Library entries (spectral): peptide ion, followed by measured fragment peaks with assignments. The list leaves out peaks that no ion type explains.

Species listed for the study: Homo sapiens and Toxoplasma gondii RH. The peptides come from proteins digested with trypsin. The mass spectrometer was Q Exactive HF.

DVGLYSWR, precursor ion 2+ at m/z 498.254
136.0761 -> 385 immonium Y
175.1195 -> 1075 y1
187.1083 -> 1265 a2
215.1032 -> 306 b2
272.1247 -> 1301 b3
344.1754 -> 206 y2-17
357.2156 -> 277 a4
385.2119 -> 320 b4
431.2097 -> 206 y3-17
448.2327 -> 864 y3
594.2694 -> 197 y4-17
611.2917 -> 2864 y4
724.3762 -> 565 y5
781.4019 -> 10000 y6
Match probability: 99%